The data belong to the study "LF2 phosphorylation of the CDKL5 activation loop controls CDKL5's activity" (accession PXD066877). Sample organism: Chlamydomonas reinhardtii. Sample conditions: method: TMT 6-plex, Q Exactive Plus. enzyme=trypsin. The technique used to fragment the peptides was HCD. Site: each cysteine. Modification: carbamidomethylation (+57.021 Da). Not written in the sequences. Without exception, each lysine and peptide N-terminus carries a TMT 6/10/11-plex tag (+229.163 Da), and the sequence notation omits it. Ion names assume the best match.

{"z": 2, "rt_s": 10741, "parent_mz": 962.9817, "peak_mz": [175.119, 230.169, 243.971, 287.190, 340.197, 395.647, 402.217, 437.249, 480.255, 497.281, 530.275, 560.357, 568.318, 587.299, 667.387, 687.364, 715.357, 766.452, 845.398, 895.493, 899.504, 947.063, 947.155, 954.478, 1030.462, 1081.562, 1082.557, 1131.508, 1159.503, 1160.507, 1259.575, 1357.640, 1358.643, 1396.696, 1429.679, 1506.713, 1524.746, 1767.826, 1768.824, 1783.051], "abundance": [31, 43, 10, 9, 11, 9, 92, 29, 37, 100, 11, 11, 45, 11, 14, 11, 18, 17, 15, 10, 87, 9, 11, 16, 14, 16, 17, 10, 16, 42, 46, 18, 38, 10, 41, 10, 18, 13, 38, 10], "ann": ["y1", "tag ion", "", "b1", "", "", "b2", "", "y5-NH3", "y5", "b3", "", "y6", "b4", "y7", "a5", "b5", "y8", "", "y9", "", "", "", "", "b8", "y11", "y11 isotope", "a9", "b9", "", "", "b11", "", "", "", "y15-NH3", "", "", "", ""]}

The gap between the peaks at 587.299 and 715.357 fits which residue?
Measured gap 128.058 versus residue mass 128.059: a match to glutamine (Q).

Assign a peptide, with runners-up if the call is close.
GDQGQEGEEVVAPPAGR [very high, 99%]

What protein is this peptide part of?
Central pair complex 1 (CPC1, Q6J4H1), residues 287 to 303.

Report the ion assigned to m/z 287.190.
Ion: b1. m/z: 287.190. Corresponds to the first residue (G), charge 1+.